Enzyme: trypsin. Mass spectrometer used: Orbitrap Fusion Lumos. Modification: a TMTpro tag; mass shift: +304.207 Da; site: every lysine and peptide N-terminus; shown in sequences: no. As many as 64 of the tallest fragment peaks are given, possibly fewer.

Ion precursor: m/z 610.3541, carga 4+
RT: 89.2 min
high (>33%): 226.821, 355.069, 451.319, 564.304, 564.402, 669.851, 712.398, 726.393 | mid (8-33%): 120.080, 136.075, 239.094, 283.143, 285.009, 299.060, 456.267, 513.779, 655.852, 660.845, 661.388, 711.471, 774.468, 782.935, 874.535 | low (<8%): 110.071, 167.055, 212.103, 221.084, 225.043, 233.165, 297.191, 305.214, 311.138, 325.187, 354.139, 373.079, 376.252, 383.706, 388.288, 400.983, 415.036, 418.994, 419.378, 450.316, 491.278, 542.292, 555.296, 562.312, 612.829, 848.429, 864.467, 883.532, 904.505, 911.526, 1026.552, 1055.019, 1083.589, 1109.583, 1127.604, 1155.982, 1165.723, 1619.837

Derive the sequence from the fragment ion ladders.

Neutral mass 2437.387 Da (precursor m/z 610.3541, 4+).

y ladder, starting at 19.018 for water plus a proton, read from the C-terminus:
y1 451.319: +432.301 = K(+304.21)
y2 564.402: +113.083 = L/I
y3 711.471: +147.069 = F
y4 874.535: +163.064 = Y
Delta mass, final y ion to intact peptide (MH+): 1563.86 = an open gap

We read the b series from the N-terminus, starting from a proton (1.007):
b1 376.252: +375.245 = A with the terminal +304.21
b2 491.278: +115.026 = D
b3 562.312: +71.034 = A
b4 661.388: +99.076 = V
b5 774.468: +113.080 = L/I
b6 911.526: +137.058 = H
b7 1026.552: +115.026 = D
b8 1127.604: +101.052 = T

Between the cleavages of b 1127.604 and y 874.535, by the precursor mass: 437.26 = an open gap

Result: ADAVLHDT{437.26}YFLK, incomplete where a mass is shown. Mass does not tell L from I, so L stands for either.

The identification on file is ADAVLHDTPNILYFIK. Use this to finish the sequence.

437.26: PNIL, 437.264 by calculation
Total: 2437.387 Da calculated, 2437.387 Da from the precursor.

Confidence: secure
Ions assigned: 669.85 = b10++; 451.32 = y1; 564.30 = b8++; 726.39 = b11++; 564.40 = y2; 513.78 = b7++; 782.94 = b12++; 136.08 = Y immonium; 711.47 = y3; 120.08 = F immonium; 874.54 = y4; 774.47 = b5; 661.39 = b4; 283.14 = int(YF-CO); 456.27 = b6++; 660.85 = b10-H2O++; 1127.60 = b8; 555.30 = b8-H2O++; 212.10 = int(PN); 325.19 = int(PNI); 1026.55 = b7; 562.31 = b3; 612.83 = b9++; 305.21 = intact tag; 491.28 = b2; 911.53 = b6; 110.07 = H immonium; 311.14 = int(YF); 864.47 = b13++; 354.14 = int(HDT); 883.53 = a6; 376.25 = b1; 1109.58 = b8-H2O